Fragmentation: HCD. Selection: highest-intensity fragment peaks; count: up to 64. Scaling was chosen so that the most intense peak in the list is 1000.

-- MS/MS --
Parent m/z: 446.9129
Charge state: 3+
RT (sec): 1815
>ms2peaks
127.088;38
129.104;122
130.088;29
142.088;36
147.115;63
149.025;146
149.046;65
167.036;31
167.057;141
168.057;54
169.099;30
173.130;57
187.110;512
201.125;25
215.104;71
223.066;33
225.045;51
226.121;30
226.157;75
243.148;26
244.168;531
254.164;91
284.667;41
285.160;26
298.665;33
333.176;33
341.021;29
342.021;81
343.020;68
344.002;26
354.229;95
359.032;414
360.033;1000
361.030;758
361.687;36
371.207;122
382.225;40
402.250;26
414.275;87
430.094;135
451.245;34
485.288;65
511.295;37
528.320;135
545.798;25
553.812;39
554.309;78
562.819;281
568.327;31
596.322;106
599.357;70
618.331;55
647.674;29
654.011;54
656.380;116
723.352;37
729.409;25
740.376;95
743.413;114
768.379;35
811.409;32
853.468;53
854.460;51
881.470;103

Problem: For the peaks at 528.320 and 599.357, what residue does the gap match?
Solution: Gap 71.037: alanine (A), residue mass 71.037.

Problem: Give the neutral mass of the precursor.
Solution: Neutral mass: 1337.717 Da; formula: (m/z − 1.00728) × 3.

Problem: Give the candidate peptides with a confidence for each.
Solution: DVRPQSGANGLPK [very strong, 99%]

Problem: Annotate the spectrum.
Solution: y1 = 147.115; y2 = 244.168; y4 = 414.275; y5 = 528.320; y6 = 599.357; y7 = 656.380; y8 = 743.413; y11++ = 562.819; b2 = 215.104; b3 = 371.207; b5 = 596.322; b5++ = 298.665; b7 = 740.376; b8 = 811.409; y1-H2O = 129.104; y1-NH3 = 130.088; y2-H2O = 226.157; y5-NH3 = 511.295; y9-H2O = 853.468; y11-H2O++ = 553.812; y11-NH3++ = 554.309; b4-NH3++ = 226.121; b6-H2O++ = 333.176; b7-NH3 = 723.352; b7-H2O++ = 361.687; a2 = 187.110; a5 = 568.327; int NGL = 285.160; int RPQ = 382.225